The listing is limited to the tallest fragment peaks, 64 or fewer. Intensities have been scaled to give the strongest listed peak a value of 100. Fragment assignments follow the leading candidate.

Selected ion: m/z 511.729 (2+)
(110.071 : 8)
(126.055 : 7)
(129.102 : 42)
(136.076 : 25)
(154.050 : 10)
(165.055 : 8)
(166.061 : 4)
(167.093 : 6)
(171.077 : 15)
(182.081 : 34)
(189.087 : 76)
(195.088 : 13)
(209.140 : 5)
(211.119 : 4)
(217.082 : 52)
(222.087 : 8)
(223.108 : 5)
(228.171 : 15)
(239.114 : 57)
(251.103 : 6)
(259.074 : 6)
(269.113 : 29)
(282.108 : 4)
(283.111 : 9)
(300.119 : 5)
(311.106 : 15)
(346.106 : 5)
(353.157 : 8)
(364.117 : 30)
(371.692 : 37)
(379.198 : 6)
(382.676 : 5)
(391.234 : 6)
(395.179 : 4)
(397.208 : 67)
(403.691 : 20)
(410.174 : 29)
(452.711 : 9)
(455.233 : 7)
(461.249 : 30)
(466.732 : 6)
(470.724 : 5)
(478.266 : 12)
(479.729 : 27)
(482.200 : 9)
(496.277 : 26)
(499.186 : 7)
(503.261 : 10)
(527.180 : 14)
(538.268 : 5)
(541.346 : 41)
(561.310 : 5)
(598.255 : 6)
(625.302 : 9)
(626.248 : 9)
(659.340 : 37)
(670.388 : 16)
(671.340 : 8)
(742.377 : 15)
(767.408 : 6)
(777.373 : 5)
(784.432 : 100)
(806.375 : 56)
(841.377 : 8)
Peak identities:
182.081: y1 +Y
269.113: y2 +S
397.208: y3 +K
496.277: y4 +V
659.340: y5 +Y
806.375: y6 +M(ox)
403.691: y6(2+)
217.082: b2 +SE
364.117: b3 +M(ox)
527.180: b4 +Y
626.248: b5 +V
841.377: b7 +KS
251.103: y2-18
379.198: y3-18
478.266: y4-18
742.377: y6-64
371.692: y6-64(2+)
395.179: y6-17(2+)
300.119: b3-64
346.106: b3-18
777.373: b7-64
189.087: a2
499.186: a4
598.255: a5
479.729: precursor-64(2+)
228.171: VK internal
283.111: M(ox)Y-28 internal
311.106: M(ox)Y internal
391.234: YVK internal
410.174: M(ox)YV internal
538.268: M(ox)YVK internal
136.076: imm. Y
ID: SEM(ox)YVKSY
Reliability: confident
Intensity explained: 59%
Species: Homo sapiens
Looks chimeric with: THNEPGVRL (2+), giving b2 239.114, b3 353.157, b4 482.200, y5 541.346, y6 670.388, y7 784.432

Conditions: Sample species: Homo sapiens. Sample details: extract: HLA-I bound peptides (immunoprecipitation). Enzyme: none (no digestion step). MS2 spectra: HCD, acquired on Orbitrap Fusion Lumos.